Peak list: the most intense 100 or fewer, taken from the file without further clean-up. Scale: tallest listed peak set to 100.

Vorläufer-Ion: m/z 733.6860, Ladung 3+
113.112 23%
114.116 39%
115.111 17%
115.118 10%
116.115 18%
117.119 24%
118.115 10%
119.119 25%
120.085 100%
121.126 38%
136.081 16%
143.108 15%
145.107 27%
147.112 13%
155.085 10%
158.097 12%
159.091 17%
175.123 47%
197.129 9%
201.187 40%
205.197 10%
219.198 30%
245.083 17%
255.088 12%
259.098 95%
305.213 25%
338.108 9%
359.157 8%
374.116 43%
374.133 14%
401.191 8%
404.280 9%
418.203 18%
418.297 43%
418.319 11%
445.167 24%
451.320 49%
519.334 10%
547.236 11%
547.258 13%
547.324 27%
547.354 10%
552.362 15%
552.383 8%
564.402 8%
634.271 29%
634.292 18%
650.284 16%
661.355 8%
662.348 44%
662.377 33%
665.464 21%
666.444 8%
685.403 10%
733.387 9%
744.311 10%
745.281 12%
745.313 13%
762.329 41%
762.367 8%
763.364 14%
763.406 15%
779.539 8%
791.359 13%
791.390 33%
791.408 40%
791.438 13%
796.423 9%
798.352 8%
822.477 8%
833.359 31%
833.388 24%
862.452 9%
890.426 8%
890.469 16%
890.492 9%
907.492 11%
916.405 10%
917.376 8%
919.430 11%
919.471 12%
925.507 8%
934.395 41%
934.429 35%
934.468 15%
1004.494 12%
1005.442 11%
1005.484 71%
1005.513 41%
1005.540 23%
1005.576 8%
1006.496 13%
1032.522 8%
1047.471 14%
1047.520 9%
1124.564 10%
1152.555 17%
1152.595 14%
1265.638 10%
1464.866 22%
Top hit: [iTRAQ8plex]-LEDEVDFLTAQSEQDR (99%)
Mods: an iTRAQ 8-plex tag on the N-terminus
Molecular formula: C86[13C]7H147N24[15N]O36
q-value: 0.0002
Observed mass: 2198.036 Da
Labelled peaks: 113.11 reporter, 114.12 reporter, 115.11 reporter, 115.12 reporter, 116.12 reporter, 117.12 reporter, 118.12 reporter, 119.12 reporter, 305.21 whole tag, 418.20 y3, 418.30 b1, 519.33 a2, 547.26 y4, 634.27 y5, 662.38 b3, 745.31 y6-NH3, 762.33 y6, 791.41 b4, 833.39 y7, 890.47 b5, 916.41 y8-H2O, 934.43 y8, 1005.51 b6, 1047.52 y9, 1152.56 b7, 1265.64 b8

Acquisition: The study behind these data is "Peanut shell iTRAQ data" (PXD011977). Sample from Arachis hypogaea. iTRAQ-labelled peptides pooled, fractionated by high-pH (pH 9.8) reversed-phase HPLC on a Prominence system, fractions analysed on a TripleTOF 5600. The protease here was trypsin. Acquired on TripleTOF 5600.